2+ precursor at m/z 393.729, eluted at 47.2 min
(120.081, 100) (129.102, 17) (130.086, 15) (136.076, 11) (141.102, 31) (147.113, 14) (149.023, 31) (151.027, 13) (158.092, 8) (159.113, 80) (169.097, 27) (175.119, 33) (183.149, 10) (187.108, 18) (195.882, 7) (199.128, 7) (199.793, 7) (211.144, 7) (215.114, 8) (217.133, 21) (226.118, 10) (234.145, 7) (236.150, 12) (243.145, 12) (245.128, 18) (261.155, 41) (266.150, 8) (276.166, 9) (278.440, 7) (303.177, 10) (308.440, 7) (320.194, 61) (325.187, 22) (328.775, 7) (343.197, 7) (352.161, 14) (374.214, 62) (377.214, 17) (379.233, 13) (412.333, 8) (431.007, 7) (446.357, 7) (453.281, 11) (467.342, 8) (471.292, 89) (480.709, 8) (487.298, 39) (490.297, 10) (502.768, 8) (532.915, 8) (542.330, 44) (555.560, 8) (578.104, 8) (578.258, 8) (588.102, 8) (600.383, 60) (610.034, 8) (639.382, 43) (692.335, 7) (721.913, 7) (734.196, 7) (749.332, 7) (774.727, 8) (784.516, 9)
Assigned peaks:
m/z 147.11: y_1 +K
m/z 261.16: y_2 +N
m/z 471.29: y_4 +PI
m/z 236.15: y_4++
m/z 542.33: y_5 +A
m/z 639.38: y_6 +P
m/z 320.19: y_6++
m/z 245.13: b_2 +FP
m/z 129.10: y_1-H2O
m/z 130.09: y_1-NH3
m/z 243.15: y_2-H2O
m/z 453.28: y_4-H2O
m/z 217.13: a_2
m/z 266.15: internal PAP
m/z 325.19: internal PIN
m/z 379.23: internal PAPI
m/z 120.08: imm F
Possible sequences:
#1 FPAPINK 0.98
Elemental formula: C38H59N9O9 | Matched intensity: 43% | Neutral mass: 785.443 Da | Residues the ladder does not order: P4-I5
Likely co-fragmented peptide: VHDPELLTTR [z=3] - y_1 175.12, y_2 276.17, b_3 352.16, y_3 377.21, y_4 490.30, b_5 578.26

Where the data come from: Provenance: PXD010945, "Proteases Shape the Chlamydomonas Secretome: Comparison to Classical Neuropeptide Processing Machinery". This one is from Chlamydomonas reinhardtii. Experimental condition: material: soluble secretome of mating gametes; extract: SDS-PAGE gel slice, tryptic digest. Digest: trypsin. Spectra from Orbitrap Fusion.